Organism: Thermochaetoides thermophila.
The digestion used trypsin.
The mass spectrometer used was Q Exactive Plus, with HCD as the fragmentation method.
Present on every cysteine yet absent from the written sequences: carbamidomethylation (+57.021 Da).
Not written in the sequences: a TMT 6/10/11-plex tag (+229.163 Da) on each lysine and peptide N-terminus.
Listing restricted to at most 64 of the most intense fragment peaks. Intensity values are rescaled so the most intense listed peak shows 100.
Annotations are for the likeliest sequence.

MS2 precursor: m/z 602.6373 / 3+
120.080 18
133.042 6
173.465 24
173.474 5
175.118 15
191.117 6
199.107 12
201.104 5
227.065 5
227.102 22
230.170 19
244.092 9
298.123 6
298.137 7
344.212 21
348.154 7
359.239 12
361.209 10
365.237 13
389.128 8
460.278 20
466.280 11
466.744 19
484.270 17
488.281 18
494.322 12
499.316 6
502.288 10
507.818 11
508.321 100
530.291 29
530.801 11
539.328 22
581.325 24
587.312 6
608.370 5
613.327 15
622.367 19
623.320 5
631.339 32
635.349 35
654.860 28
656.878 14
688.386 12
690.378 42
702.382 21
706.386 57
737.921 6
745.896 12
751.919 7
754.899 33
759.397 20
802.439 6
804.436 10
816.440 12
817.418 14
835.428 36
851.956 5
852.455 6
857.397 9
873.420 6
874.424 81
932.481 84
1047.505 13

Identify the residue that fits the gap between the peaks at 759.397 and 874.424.
Difference 115.027, in line with aspartate (D) (residue mass 115.027).

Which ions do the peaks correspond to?
y8: 932.481
b5: 874.424
y6: 706.386
y7: 835.428
y5: 635.349
b3: 631.339
b2: 530.291
PE internal: 227.102
b1: 344.212
b4: 759.397
y8^2: 466.744
cleaved tag: 230.170
y4: 488.281
imm(F): 120.080
y1: 175.118
b3-H2O: 613.327
y7-H2O: 817.418
y9: 1047.505
y3: 359.239
PE-CO internal: 199.107
b5-NH3: 857.397
QD internal: 244.092
EAF internal: 348.154
PEA internal: 298.137

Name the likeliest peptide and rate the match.
#1 NWTQDPEAFEALR, very strong, 99%

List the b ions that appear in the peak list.
b1, b2, b3, b4 and b5.

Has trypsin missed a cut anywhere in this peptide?
Zero missed sites.

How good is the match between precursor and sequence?
From the calculated m/z, 602.6388, an error of -2.6 ppm follows.

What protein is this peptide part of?
Mitochondrial protein import protein mas5-like protein (CTHT_0067190, G0SGQ5, Chaetomium thermophilum), residues 347 to 359.